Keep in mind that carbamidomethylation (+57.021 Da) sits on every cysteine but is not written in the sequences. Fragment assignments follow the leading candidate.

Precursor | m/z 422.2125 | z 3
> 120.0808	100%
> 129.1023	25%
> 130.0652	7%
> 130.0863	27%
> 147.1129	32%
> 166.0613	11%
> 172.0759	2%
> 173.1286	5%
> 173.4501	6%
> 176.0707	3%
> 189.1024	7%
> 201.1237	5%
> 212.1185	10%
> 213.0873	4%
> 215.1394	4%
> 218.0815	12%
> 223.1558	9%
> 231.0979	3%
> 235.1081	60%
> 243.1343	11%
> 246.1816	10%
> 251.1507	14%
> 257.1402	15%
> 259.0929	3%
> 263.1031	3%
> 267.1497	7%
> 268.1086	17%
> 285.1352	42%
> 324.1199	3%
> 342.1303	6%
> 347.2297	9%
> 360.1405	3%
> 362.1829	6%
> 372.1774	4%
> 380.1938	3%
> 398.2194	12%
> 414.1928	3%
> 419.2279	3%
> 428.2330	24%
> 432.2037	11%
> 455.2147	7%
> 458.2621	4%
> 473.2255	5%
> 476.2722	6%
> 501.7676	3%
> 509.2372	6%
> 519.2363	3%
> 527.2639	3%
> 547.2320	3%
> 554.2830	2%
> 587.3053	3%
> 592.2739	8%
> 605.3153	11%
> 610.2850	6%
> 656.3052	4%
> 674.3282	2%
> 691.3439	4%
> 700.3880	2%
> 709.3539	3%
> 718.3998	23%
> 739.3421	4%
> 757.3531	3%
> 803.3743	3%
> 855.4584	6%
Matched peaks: y(1) (147.1129); y(2) (246.1816); y(3) (347.2297); y(4) (476.2722); y(5) (605.3153); y(6) (718.3998); y(7) (855.4584); y(7)++ (428.2330); y(8)++ (501.7676); b(2) (263.1031); b(4) (547.2320); y(1)-H2O (129.1023); y(1)-NH3 (130.0863); y(4)-H2O (458.2621); y(5)-H2O (587.3053); y(6)-H2O (700.3880); y(7)-H2O++ (419.2279); a(2) (235.1081); a(4) (519.2363); internal-TV-CO (173.1286); internal-TV (201.1237); internal-ET-H2O (213.0873); internal-LE-CO (215.1394); internal-HL-CO (223.1558); internal-ET (231.0979); internal-LE (243.1343); internal-HL (251.1507); internal-FH-CO (257.1402); internal-EE (259.0929); internal-FH (285.1352); internal-EET-H2O (342.1303); internal-EET (360.1405); internal-HLE-H2O (362.1829); internal-LEE (372.1774); internal-HLE (380.1938); internal-FHL (398.2194); internal-FFH (432.2037); internal-LEET (473.2255); internal-HLEE (509.2372); internal-FHLE (527.2639); immonium F (120.0808)
What it could be:
* N[Deamidated]FFHLEETVK	98%
Calculated monoisotopic mass: 1263.6136 Da
Precursor mass error: +1.7 ppm
Intensity explained: 80%
Taxon: Fusobacterium nucleatum
Residues the ladder does not order: N1-F2

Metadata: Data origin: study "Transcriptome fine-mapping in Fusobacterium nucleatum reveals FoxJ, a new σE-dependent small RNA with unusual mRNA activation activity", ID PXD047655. The sample was obtained from Fusobacterium nucleatum subsp. nucleatum ATCC 23726. Experimental condition: strain: ATCC 23726; material: cells; genome: NZ_CP028109.1. enzyme=trypsin. Measured on Orbitrap Fusion (HCD).